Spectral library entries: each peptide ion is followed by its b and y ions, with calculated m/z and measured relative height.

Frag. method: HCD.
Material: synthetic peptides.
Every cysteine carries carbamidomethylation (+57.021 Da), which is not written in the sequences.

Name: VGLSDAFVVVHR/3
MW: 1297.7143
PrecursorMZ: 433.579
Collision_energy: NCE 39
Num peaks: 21
156.593 2 y2++
157.097 11 b2
175.119 66 y1
206.127 1 y3++
255.661 3 y4++
270.181 2 b3
305.195 1 y5++
312.178 34 y2
378.729 1 y6++
411.246 56 y3
414.248 1 y7++
472.240 3 b5
510.315 100 y4
515.277 2 y9++
543.277 2 b6
609.383 75 y5
690.346 1 b7
756.452 42 y6
827.489 26 y7
942.516 13 y8
1029.548 19 y9

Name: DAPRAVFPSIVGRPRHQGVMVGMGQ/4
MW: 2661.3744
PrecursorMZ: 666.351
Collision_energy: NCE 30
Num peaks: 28
147.076 50 y1
187.071 44 b2
204.098 62 y2
305.669 1 b6++
335.138 4 y3
379.203 1 b7++
392.160 2 y4
440.225 1 b4
491.228 1 y5
511.262 1 b5
610.331 4 b6
648.022 1 b18+++
681.045 5 b19+++
683.883 2 b13++
724.725 14 b20+++
755.380 1 y14++
757.399 6 b7
757.748 18 b21+++
776.755 83 b22+++
804.914 2 y15++
810.460 2 b15++
820.435 100 b23+++
826.111 1 y23+++
839.442 77 b24+++
861.456 1 y16++
904.972 2 y17++
941.484 1 b9
953.499 3 y18++

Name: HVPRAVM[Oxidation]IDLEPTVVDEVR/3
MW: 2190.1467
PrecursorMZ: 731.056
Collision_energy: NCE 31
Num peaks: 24
175.119 9 y1
237.135 78 b2
274.187 16 y2
330.701 1 b6++
403.230 12 y3
404.218 11 b7++
457.751 32 y8++
518.274 38 b9++
561.326 5 b5
574.816 18 b10++
617.325 22 y5
639.337 26 b11++
716.394 16 y6
817.441 18 y7
914.494 100 y8
920.513 2 b8
978.017 64 y17++
1027.551 6 y18++
1035.540 9 b9
1043.537 16 y9
1148.625 2 b10
1156.621 10 y10
1271.648 2 y11
1277.667 12 b11

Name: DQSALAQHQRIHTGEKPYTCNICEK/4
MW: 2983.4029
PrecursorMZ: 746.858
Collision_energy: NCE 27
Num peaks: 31
147.113 7 y1
244.093 55 b2
276.155 4 y2
331.125 9 b3
402.162 9 b4
436.186 7 y3
515.246 8 b5
549.270 5 y4
568.284 4 b10++
592.757 18 y9++
624.826 3 b11++
663.313 4 y5
669.324 10 y16+++
693.355 5 b12++
712.010 8 y17+++
714.342 35 b7
749.837 5 y12++
757.697 16 y18+++
800.361 25 y13++
800.383 25 y19+++
823.344 4 y6
824.062 39 y20+++
836.911 5 b15++
851.401 5 b8
861.757 29 y21+++
868.890 6 y14++
885.436 29 y22+++
900.959 8 b16++
914.446 100 y23+++
924.391 10 y7
1184.507 16 y9

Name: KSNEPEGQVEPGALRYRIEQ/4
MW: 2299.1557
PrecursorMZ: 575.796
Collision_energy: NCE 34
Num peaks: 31
147.076 3 y1
216.134 1 b2
230.114 1 b4++
276.119 1 y2
278.640 1 b5++
330.177 2 b3
343.161 2 b6++
371.672 2 b7++
401.560 6 y10+++
432.738 1 y6++
435.701 1 b8++
459.220 18 b4
485.235 1 b9++
489.280 1 y7++
520.283 1 y13+++
524.799 1 y8++
545.304 1 y4
553.309 7 y9++
556.273 3 b5
601.836 100 y10++
614.655 1 y16+++
666.357 30 y11++
685.315 10 b6
708.367 2 y5
715.891 36 y12++
742.337 5 b7
779.920 3 y13++
808.431 11 y14++
870.395 10 b8
872.952 2 y15++
969.464 2 b9

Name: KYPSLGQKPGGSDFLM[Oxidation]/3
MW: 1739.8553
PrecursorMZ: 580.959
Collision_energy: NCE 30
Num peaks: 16
166.053 100 y1
279.137 16 y2
292.166 14 b2
389.218 1 b3
426.206 1 y3
476.250 1 b4
500.285 1 b9++
589.334 3 b5
600.822 1 b12++
658.336 15 b13++
725.356 2 y14++
731.870 17 b14++
774.414 17 b7
788.412 14 b15++
839.360 2 y8
902.509 3 b8

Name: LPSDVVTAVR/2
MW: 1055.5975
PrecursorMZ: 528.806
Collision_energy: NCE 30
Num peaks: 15
175.119 3 y1
211.144 9 b2
274.187 1 y2
298.176 2 b3
345.224 2 y3
413.203 4 b4
446.272 13 y4
472.264 100 y9++
512.271 3 b5
545.341 23 y5
611.340 1 b6
644.409 11 y6
759.436 16 y7
846.468 47 y8
943.521 15 y9

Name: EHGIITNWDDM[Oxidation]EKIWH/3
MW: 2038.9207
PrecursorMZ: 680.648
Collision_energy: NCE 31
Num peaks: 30
156.077 100 y1
267.109 53 b2
292.171 1 y4++
324.130 26 b3
342.156 27 y2
430.210 5 y6++
437.214 16 b4
455.240 11 y3
487.724 9 y7++
545.237 3 y8++
550.298 10 b5
583.335 7 y4
638.277 7 y9++
651.346 3 b6
695.298 6 y10++
712.378 7 y5
745.822 11 y11++
765.389 9 b7
793.351 2 b13++
802.364 9 y12++
858.906 2 y13++
859.413 5 y6
887.417 9 y14++
974.440 6 y7
1066.495 1 b9
1089.467 9 y8
1181.522 1 b10
1275.546 4 y9
1389.589 2 y10
1490.637 2 y11